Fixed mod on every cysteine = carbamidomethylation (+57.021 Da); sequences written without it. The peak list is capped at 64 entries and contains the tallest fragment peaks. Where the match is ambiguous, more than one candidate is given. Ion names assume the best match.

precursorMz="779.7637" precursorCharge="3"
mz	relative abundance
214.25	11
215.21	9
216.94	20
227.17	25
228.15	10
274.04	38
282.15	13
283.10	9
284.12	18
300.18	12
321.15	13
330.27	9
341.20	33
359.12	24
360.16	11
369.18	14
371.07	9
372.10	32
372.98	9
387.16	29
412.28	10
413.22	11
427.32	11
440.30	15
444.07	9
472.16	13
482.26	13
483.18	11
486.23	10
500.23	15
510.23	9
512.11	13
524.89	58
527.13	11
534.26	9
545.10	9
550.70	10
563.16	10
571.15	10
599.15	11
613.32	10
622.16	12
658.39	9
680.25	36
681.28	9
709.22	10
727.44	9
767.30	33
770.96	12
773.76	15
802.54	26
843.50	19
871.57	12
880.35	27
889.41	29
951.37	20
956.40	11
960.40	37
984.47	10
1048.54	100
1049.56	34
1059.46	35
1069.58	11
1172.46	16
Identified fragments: 321.15 y3, 680.25 y6, 767.30 y7, 880.35 y8, 951.37 y9, 1048.54 y10, 524.89 y10++, 227.17 b2, 341.20 b3, 440.30 b4, 527.13 b5, 727.44 b7, 871.57 b9, 984.47 b10, 510.23 b5-NH3, 773.76 precursor-H2O+++, 681.28 y6 isotope, 1049.56 y10 isotope
Peptide matches:
* IINVSSISGLTGFPALSPYVSSK, probability 99%
Formula: C107H173N25O33
Monoisotopic mass: 2336.2628 Da
Mass error: +2.8 ppm
Share of listed intensity explained: 41%
Source protein: Uncharacterized oxidoreductase YusZ (yusZ, P37959)
Organism: Bacillus subtilis
Stretches of unproven order: S6-I7, S8-G9, T11-F13, P18-V20, S21-K23

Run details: The material is from Bacillus subtilis subsp. subtilis NCIB 3610 = ATCC 6051 = DSM 10. Sample conditions: strain: NCIB 3610; material: pellicle biofilm cells; time: 28 h. Proteolysis: trypsin. The spectra were recorded with HCD fragmentation. The fragment scans are low resolution (about ±0.5 m/z).